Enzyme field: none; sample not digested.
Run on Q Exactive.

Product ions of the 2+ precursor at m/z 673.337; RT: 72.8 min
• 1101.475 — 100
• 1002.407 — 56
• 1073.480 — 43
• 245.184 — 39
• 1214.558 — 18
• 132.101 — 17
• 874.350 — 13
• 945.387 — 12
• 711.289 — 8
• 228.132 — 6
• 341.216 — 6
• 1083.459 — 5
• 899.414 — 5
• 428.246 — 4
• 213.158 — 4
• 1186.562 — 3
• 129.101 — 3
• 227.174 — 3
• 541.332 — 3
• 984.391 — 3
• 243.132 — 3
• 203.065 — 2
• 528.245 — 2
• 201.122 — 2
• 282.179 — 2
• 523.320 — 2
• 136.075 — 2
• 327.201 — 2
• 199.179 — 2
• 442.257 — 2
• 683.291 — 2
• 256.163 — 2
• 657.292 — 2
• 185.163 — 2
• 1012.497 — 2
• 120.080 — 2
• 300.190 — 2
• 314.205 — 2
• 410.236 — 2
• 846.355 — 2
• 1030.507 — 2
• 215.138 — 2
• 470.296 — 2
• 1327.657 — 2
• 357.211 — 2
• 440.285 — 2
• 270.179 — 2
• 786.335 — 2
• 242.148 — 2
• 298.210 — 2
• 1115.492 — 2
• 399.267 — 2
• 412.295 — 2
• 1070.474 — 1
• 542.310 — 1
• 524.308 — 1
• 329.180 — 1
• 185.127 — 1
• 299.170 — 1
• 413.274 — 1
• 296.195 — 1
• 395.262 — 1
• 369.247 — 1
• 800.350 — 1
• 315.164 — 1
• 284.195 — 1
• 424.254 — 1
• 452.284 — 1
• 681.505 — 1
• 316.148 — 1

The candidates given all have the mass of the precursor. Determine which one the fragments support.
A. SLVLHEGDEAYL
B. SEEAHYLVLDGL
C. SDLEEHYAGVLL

C, i.e. SDLEEHYAGVLL. Matching b and y ions: 5 for A, 2 for B and 11 for C.

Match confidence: high
Interpreted peaks: 132.101 [y1]; 136.075 [immonium Y]; 185.163 [internal VL-CO]; 203.065 [b2]; 213.158 [internal VL]; 215.138 [internal LE-CO]; 227.174 [y2-H2O]; 228.132 [internal AGV]; 243.132 [internal LE]; 245.184 [y2]; 270.179 [internal GVL]; 316.148 [b3]; 341.216 [internal AGVL]; 683.291 [a6]; 711.289 [b6]; 846.355 [a7]; 874.350 [b7]; 945.387 [b8]; 984.391 [b9-H2O]; 1002.407 [b9]; 1012.497 [y9-H2O]; 1030.507 [y9]; 1073.480 [a10]; 1083.459 [b10-H2O]; 1101.475 [b10]; 1186.562 [a11]; 1214.558 [b11]